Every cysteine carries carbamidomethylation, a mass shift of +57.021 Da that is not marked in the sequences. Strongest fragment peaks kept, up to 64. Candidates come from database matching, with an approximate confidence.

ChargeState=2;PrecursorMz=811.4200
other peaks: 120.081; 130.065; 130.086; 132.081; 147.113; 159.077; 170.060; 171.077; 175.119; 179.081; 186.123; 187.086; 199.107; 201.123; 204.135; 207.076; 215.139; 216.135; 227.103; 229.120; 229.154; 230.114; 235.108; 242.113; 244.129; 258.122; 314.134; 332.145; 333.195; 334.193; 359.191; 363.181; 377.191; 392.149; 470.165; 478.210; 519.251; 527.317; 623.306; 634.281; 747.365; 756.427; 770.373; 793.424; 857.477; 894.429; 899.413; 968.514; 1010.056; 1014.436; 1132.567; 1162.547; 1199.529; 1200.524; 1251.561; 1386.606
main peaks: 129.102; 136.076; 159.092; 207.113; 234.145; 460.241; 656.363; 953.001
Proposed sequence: SAAFLM(ox)QTPQDVLGK
Probability: 90%
PTMs: oxidation on M6 | Calculated monoisotopic mass: 1620.8181 Da | Error: +4.5 ppm | Backbone bonds with an ion: 7 of 14 | Order taken from the database: S1-A2, F4-L5, M6-Q7, P9-L13
Peaks accounted for: [(120.08, "imm F"), (129.10, "y1-H2O"), (130.09, "y1-NH3"), (147.11, "y1"), (159.08, "b2"), (186.12, "y2-H2O"), (204.14, "y2"), (230.11, "b3"), (756.43, "y7"), (857.48, "y8"), (968.51, "y9-NH3"), (1132.57, "y10")]
Probable second peptide in the scan: YAWGQDEFYPESK, 2+, precursor 810.36. Ions: y2 234.15, b2 235.11, y4 460.24, b4 478.21, y5 623.31, y6 770.37, y7 899.41, y10 1199.53

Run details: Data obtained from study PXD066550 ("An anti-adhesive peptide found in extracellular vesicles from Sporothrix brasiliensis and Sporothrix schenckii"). The sample originates from Sporothrix sp. Proteins were proteolysed with trypsin. Spectra were acquired by HCD fragmentation; the instrument was Orbitrap Exploris 480.